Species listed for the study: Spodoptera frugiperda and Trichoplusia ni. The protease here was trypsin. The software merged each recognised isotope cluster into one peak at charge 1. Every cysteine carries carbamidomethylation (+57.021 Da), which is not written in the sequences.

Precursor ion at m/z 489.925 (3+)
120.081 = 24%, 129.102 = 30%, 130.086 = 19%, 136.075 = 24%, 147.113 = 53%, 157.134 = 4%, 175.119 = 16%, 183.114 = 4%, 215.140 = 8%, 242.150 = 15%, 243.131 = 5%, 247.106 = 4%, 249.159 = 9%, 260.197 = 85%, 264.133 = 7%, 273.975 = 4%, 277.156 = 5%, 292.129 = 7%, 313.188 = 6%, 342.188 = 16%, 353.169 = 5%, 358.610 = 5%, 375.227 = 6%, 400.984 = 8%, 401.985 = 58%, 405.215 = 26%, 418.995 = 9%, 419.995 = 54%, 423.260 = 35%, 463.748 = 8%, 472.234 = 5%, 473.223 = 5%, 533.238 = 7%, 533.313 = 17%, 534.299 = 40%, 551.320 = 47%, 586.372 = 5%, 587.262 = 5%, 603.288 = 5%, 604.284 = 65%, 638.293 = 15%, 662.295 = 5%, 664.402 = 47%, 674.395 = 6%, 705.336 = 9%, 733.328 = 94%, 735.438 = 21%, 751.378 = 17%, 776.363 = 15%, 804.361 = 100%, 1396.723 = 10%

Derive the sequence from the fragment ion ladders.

With m/z 489.925 and charge 3+, the precursor has a neutral mass of 1466.753 Da.

We read the y series from the C-terminus, starting from water plus a proton (19.018):
y1 147.113: +128.095 = K
y2 260.197: +113.084 = L/I
y3 423.260: +163.063 = Y
y4 551.320: +128.060 = Q
y5 664.402: +113.082 = L/I
y6 735.438: +71.036 = A
y 1396.723: +661.285 = a stretch that the mass alone does not identify
Spacing between the final y ion and MH+: 71.04 = A

Beginning at a proton (1.007), read the b ions from the N-terminus:
b 342.188: +341.181 = a stretch that the mass alone does not identify
b 604.284: +262.096 = a gap consistent with D + F, or M + M
b 733.328: +129.044 = E
b 804.361: +71.033 = A

Across the two ladders, b 342.188 to the complement of y 1396.723: 270.14 = a gap consistent with N + R

From these steps alone: A[270.14][262.096]EALQYLK. Read L as L or I.

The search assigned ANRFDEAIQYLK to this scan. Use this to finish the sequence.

NR weighs 270.144, for the gap of 270.14.
FD weighs 262.095, for the gap of 262.096.
Peptide mass: 1466.752 Da (calculated).

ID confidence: 99%
Ion assignments: 804.361 b7, 733.328 b6, 260.197 y2, 604.284 b5, 147.113 y1, 664.402 y5, 551.320 y4, 423.260 y3, 129.102 y1-H2O, 405.215 internal IQY, 136.075 Y immonium, 120.081 F immonium, 735.438 y6, 130.086 y1-NH3, 342.188 b3, 242.150 internal IQ, 1396.723 y11, 705.336 a6, 249.159 internal YL-CO, 292.129 internal QY, 264.133 internal QY-CO, 313.188 internal AIQ, 587.262 b5-NH3, 472.234 b4-NH3, 277.156 internal YL